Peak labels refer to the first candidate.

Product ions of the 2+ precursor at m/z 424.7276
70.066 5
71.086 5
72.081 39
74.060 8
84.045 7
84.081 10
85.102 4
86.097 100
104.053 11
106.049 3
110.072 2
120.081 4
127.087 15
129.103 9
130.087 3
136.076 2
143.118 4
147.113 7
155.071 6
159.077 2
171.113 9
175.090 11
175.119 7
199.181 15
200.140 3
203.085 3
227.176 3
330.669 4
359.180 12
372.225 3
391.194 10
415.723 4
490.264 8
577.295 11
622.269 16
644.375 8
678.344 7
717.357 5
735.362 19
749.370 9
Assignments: 86.097 [immonium L/I], 72.081 [immonium V], 735.362 [y7], 359.180 [y7-H2O^2], 577.295 [y5], 391.194 [y3], 171.113 [b2], 74.060 [immonium T], 490.264 [y4], 678.344 [y6], 175.119 [y1], 84.045 [immonium E-H2O], 717.357 [y7-H2O], 415.723 [p-H2O^2], 330.669 [y6-H2O^2], 143.118 [a2], 159.077 [GT internal]
Ranked matches:
1. LGTSVSER 0.99
Mods: none
Elemental formula: C34H61N11O14
Theoretical neutral mass: 847.4399 Da
Precursor mass error: +0.8 ppm
Bond coverage: 6 of 7
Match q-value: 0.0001
Source protein: Neurabin-2 (Ppp1r9b, Q6R891)

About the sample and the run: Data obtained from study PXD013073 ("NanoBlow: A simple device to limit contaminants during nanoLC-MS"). The sample derives from Mus musculus. Experimental condition: material: brain tryptic digest; dose: 100 ng peptide injected. Proteins were digested with trypsin. MS2 spectra: HCD, acquired on Q Exactive.